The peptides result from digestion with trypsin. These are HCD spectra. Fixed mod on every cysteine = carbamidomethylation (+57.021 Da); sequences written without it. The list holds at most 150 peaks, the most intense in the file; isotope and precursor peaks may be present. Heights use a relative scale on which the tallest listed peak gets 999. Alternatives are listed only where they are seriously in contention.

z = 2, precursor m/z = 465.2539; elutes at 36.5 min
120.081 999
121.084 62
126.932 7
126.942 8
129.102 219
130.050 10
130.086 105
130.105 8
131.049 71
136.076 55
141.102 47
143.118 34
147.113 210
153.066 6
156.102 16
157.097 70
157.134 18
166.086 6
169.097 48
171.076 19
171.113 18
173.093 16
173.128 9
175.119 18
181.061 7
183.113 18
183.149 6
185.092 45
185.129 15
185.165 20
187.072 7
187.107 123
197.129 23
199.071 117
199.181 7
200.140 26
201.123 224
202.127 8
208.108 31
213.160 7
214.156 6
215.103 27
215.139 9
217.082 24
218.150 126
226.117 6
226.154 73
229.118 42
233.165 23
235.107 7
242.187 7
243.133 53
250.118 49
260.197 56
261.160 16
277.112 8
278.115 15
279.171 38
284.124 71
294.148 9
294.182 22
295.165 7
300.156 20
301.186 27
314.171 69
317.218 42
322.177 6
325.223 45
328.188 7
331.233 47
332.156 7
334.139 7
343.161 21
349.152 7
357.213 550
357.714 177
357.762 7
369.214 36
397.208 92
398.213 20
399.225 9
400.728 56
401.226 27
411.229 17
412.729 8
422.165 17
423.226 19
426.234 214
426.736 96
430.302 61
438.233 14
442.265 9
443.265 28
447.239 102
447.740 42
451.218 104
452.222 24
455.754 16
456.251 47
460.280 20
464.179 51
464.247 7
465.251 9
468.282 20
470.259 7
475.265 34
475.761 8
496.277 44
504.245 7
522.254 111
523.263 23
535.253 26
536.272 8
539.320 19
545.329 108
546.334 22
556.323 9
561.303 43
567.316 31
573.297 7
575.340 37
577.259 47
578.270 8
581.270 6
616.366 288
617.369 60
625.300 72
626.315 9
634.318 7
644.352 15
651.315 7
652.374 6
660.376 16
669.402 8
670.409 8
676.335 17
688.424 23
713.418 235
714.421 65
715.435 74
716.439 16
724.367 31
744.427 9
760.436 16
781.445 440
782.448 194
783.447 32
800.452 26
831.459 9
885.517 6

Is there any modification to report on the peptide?
Modified: yes (acetylation on the N-terminus).

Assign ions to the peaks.
ion	m/z
y7++	357.21
y6	616.37
y7	713.42
y2-NH3	201.12
y1-H2O	129.10
y1	147.11
y7++ 13C	357.71
y2	218.15
b2-H2O	199.07
y5	545.33
y1-NH3	130.09
internal-PADL	397.21
internal-PAD	284.12
y7 13C	714.42
y4	430.30
y6 13C	617.37
y8++	400.73
internal-PADLV	496.28
y3	317.22
internal-PADLVA	567.32
y8	800.45
y2-H2O	200.14
b2	217.08
y5 13C	546.33
internal-ADL	300.16
internal-PADL 13C	398.21
b1	130.05
p++	465.25
internal-ADLV	399.23
y1-H2O 13C	130.11
y2-NH3 13C	202.13
internal-DLV	328.19

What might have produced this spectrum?
[+42.0106]-SSPADLVAK 90%

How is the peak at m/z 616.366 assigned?
For m/z 616.366, the assignment is y6: the last 6 residues (ADLVAK), charge 1+.

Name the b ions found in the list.
b1 and b2.

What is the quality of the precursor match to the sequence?
The m/z should be 465.2506 in theory, so the error is +7.2 ppm.

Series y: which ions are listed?
y1, y2, y3, y4, y5, y6, y7 and y8.